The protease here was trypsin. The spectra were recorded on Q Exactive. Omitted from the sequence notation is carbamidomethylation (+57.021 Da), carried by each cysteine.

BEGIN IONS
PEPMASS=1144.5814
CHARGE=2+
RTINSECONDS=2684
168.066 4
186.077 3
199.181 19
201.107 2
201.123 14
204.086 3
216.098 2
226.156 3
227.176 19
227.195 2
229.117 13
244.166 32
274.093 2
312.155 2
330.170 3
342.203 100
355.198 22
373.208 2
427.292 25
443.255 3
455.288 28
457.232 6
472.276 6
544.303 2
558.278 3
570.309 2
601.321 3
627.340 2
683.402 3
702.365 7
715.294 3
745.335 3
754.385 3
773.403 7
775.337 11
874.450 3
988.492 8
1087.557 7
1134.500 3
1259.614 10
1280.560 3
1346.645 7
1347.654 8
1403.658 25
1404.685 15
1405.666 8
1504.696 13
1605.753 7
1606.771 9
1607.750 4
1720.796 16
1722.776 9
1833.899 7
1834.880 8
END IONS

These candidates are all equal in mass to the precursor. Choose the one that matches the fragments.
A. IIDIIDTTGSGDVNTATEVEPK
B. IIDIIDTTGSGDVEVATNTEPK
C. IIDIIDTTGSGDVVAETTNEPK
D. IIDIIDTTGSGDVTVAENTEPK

A (IIDIIDTTGSGDVNTATEVEPK).

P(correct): 0.99
Annotation: b3 = 342.203 | y2 = 244.166 | b4 = 455.288 | a4 = 427.292 | y14 = 1403.658 | y3-H2O = 355.198 | b2 = 227.176 | a2 = 199.181 | y17 = 1720.796 | int. ID-CO = 201.123 | int. ID = 229.117 | y15 = 1504.696 | y12 = 1259.614 | y13 isotope = 1347.654 | y9 = 988.492 | y6 = 702.365 | y10 = 1087.557 | y7 = 773.403 | y13 = 1346.645 | y16 = 1605.753 | y18 = 1833.899 | y4 = 472.276 | int. DIID = 457.232 | y5 = 601.321 | y8 = 874.450 | y2-H2O = 226.156 | b6 = 683.402 | y3 = 373.208 | int. NT = 216.098